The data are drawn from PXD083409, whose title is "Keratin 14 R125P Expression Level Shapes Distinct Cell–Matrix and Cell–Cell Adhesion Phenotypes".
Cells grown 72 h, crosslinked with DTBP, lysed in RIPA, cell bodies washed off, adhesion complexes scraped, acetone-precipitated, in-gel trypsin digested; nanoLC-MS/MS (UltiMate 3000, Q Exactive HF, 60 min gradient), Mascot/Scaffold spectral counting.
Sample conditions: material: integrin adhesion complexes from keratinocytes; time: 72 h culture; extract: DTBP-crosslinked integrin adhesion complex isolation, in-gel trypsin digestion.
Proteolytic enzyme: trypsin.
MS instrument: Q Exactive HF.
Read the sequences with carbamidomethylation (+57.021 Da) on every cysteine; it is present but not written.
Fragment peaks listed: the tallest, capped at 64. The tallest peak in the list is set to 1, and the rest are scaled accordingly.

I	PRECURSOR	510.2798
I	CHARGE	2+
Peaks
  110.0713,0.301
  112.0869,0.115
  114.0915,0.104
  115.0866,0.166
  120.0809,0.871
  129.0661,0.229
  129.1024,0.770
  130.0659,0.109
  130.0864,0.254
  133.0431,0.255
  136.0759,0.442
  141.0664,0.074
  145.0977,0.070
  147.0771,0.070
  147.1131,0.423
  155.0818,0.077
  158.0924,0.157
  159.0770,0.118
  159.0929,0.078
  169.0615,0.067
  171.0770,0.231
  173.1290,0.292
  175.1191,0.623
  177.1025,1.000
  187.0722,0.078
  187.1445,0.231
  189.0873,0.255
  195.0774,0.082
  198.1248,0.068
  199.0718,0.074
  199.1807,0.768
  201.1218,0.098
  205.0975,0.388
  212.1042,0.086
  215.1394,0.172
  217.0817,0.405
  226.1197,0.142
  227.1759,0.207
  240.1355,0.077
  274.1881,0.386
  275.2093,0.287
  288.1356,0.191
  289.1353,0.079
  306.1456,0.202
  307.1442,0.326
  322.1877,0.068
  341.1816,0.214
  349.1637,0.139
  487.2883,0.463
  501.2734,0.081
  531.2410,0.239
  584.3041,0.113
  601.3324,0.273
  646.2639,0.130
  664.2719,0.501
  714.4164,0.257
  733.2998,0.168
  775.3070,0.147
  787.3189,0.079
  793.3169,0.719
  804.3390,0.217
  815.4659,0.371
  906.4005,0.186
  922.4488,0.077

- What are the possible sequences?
  GFTLNPDKK, firm

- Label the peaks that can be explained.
  y1 (147.1131), y2 (275.2093), y4 (487.2883), y5 (601.3324), y6 (714.4164), y7 (815.4659), b2 (205.0975), b3 (306.1456), y1-H2O (129.1024), y1-NH3 (130.0864), y5-NH3 (584.3041), b3-H2O (288.1356), a2 (177.1025), precursor-H2O²⁺ (501.2734), internal PDK (341.1816), immonium F (120.0809)

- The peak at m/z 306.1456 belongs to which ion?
  What appears at m/z 306.1456 is b3, namely the first 3 residues (GFT), charge 1+.

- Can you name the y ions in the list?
  y1, y2, y4, y5, y6 and y7.